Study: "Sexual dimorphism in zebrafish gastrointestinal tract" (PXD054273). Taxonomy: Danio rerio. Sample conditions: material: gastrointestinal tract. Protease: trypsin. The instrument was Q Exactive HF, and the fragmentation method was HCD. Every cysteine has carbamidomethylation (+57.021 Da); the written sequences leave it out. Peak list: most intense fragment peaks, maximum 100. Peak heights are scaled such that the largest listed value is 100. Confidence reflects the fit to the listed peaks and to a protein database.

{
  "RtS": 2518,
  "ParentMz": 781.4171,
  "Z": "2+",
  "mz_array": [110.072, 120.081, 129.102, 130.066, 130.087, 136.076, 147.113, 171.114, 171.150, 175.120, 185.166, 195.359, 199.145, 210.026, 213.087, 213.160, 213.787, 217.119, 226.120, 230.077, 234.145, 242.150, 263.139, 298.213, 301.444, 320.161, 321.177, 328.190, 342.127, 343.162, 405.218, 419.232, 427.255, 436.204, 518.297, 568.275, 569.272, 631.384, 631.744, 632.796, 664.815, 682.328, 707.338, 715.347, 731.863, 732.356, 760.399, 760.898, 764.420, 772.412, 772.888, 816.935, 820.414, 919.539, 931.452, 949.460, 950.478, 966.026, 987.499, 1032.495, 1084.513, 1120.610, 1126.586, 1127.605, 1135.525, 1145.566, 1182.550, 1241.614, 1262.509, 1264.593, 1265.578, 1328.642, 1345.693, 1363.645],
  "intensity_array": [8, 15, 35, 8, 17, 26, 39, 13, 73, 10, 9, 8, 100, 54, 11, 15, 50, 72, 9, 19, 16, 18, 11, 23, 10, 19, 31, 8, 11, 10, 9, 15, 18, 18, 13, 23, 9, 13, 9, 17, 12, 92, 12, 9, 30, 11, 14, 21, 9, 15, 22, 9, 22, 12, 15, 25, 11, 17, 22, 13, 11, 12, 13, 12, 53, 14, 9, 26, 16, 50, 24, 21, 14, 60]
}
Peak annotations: imm(Y) = 136.076; b2 = 171.114; y2 = 217.119; b3 = 242.150; b4 = 405.218; b5 = 518.297; b6 = 631.384; p-H2O++ = 772.412; y8 = 931.452; b10 = 1120.610; b12 = 1345.693
Interpretation: VAAYLIVM[+15.9949]KDPQPT
Reliability: 55%
Alternative assignments: nothing close